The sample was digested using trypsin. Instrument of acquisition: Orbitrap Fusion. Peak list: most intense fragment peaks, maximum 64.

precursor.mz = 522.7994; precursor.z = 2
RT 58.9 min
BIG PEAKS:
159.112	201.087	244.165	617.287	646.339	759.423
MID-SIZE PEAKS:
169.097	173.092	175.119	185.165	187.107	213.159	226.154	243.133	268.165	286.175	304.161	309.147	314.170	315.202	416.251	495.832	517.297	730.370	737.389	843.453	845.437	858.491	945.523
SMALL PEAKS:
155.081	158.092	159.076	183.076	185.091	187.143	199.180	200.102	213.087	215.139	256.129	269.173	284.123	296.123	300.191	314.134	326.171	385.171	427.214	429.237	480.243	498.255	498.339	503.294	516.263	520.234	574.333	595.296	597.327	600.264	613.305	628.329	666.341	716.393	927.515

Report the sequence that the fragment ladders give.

The precursor m/z of 522.7994 at charge 2+ translates to a neutral mass of 1043.584 Da.

The y series goes from the C-terminus, and its starting value is water plus a proton (19.018):
y2 244.165: +225.147 = perhaps K + P (order unknown)
y3 315.202: +71.037 = A
y4 416.251: +101.049 = T
y5 517.297: +101.046 = T
y6 646.339: +129.042 = E
y7 759.423: +113.084 = L/I
y8 858.491: +99.068 = V
y9 945.523: +87.032 = S
From: last y ion; to: whole peptide (MH+); difference: 99.07 = V

The b series goes from the N-terminus, and its starting value is a proton (1.007):
b2 187.107: +186.100 = perhaps S + V (order unknown)
b3 286.175: +99.068 = V

Reading, N- to C-terminus: VSVLETTA[225.147] (unresolved stretches are given as masses). Read L as L or I.

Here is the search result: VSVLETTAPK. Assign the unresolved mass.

PK weighs 225.148, for the gap of 225.147.
The whole peptide comes to 1043.586 Da, against 1043.584 measured.

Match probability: 99%
Annotation: 155.081 TA-H2O internal; 159.112 a2; 169.097 b2-H2O; 173.092 TA internal; 185.165 VL-CO internal; 187.107 b2; 213.159 VL internal; 215.139 LE-CO internal; 226.154 y2-H2O; 243.133 LE internal; 244.165 y2; 268.165 b3-H2O; 286.175 b3; 300.191 SVL internal; 315.202 y3; 416.251 y4; 517.297 y5; 628.329 y6-H2O; 646.339 y6; 759.423 y7; 858.491 y8; 927.515 y9-H2O; 945.523 y9